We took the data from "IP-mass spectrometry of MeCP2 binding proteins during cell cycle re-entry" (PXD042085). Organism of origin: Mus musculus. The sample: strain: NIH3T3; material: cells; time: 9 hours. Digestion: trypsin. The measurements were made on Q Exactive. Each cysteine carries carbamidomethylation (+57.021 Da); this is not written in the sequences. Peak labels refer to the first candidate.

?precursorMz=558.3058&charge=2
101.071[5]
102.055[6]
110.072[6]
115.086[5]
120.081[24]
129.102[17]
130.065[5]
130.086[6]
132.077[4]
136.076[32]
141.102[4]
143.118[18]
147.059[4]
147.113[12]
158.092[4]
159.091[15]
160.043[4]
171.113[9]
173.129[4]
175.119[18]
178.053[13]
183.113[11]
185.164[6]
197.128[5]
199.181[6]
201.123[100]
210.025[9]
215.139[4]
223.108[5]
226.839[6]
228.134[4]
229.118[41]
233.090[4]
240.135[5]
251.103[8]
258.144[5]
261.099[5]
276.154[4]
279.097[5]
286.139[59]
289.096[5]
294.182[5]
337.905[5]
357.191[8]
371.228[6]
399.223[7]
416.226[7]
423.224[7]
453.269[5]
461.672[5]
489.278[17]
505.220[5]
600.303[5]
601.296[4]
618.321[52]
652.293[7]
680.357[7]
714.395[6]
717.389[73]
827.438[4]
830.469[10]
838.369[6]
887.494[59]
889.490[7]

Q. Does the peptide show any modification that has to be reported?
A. Modifications to report: none.

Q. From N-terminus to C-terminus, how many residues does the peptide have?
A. Length: 10 residues.

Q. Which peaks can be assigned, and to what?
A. 175.12 -> y1, 489.28 -> y4, 618.32 -> y5, 717.39 -> y6, 830.47 -> y7, 887.49 -> y8, 229.12 -> b2, 286.14 -> b3, 399.22 -> b4, 158.09 -> y1-NH3, 600.30 -> y5-H2O, 601.30 -> y5-NH3, 201.12 -> a2, 258.14 -> a3, 371.23 -> a4, 143.12 -> int LG-CO, 171.11 -> int LG, 102.06 -> imm. E

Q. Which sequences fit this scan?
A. {"DLGLVENSIR": 0.99}